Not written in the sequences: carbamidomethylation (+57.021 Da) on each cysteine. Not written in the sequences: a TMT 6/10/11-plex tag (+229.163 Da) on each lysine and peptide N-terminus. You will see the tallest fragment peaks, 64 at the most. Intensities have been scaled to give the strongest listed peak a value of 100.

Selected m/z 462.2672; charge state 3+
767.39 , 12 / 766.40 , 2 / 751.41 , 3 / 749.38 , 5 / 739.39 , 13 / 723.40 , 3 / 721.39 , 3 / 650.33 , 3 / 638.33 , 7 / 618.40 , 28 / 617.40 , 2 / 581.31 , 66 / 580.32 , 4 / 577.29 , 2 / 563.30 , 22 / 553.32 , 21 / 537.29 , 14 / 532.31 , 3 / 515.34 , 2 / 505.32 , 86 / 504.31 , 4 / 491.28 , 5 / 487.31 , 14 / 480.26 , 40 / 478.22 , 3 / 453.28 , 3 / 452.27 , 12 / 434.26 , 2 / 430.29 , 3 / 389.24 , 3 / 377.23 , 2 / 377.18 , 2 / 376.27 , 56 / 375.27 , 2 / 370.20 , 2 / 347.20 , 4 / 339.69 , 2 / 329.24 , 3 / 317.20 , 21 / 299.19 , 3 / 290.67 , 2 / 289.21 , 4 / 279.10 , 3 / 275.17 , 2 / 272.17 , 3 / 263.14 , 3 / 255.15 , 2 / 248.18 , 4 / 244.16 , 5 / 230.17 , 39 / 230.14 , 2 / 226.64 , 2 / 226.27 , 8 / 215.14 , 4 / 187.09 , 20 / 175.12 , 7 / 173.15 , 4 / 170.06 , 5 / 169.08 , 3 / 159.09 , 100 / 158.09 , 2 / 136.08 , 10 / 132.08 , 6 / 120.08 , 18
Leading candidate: SYTWLEK, probability 0.99
Precursor mass error: -0.5 ppm | Intensity explained: 74% | Bonds covered: 6 of 6 | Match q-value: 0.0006 | Organism: Homo sapiens | Observed mass: 1383.780 Da | Order not fixed by the main ion series: none
Fragment annotation:
767.39 , 12 "b4" / 766.40 , 2 "n/a" / 751.41 , 3 "n/a" / 749.38 , 5 "b4-18" / 739.39 , 13 "a4" / 723.40 , 3 "n/a" / 721.39 , 3 "n/a" / 650.33 , 3 "n/a" / 638.33 , 7 "n/a" / 618.40 , 28 "y3" / 617.40 , 2 "n/a" / 581.31 , 66 "b3" / 580.32 , 4 "n/a" / 577.29 , 2 "n/a" / 563.30 , 22 "b3-18" / 553.32 , 21 "a3" / 537.29 , 14 "n/a" / 532.31 , 3 "n/a" / 515.34 , 2 "n/a" / 505.32 , 86 "y2" / 504.31 , 4 "n/a" / 491.28 , 5 "n/a" / 487.31 , 14 "y2-18" / 480.26 , 40 "b2" / 478.22 , 3 "n/a" / 453.28 , 3 "n/a" / 452.27 , 12 "a2" / 434.26 , 2 "n/a" / 430.29 , 3 "n/a" / 389.24 , 3 "n/a" / 377.23 , 2 "n/a" / 377.18 , 2 "n/a" / 376.27 , 56 "y1" / 375.27 , 2 "n/a" / 370.20 , 2 "n/a" / 347.20 , 4 "n/a" / 339.69 , 2 "n/a" / 329.24 , 3 "n/a" / 317.20 , 21 "b1" / 299.19 , 3 "n/a" / 290.67 , 2 "n/a" / 289.21 , 4 "a1" / 279.10 , 3 "n/a" / 275.17 , 2 "n/a" / 272.17 , 3 "n/a" / 263.14 , 3 "n/a" / 255.15 , 2 "n/a" / 248.18 , 4 "n/a" / 244.16 , 5 "y2-18(2+)" / 230.17 , 39 "whole tag" / 230.14 , 2 "n/a" / 226.64 , 2 "n/a" / 226.27 , 8 "n/a" / 215.14 , 4 "n/a" / 187.09 , 20 "n/a" / 175.12 , 7 "n/a" / 173.15 , 4 "n/a" / 170.06 , 5 "n/a" / 169.08 , 3 "n/a" / 159.09 , 100 "imm W" / 158.09 , 2 "n/a" / 136.08 , 10 "imm Y" / 132.08 , 6 "n/a" / 120.08 , 18 "n/a"

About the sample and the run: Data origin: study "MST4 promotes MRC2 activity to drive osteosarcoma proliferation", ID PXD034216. The sample derives from Homo sapiens. Conditions of this sample: strain: SaOS-2; material: osteosarcoma cells; tmt mix: MST4 overexpression and empty vector control, three replicates each. Protein digestion was performed with trypsin. Instrument: Orbitrap Fusion, HCD.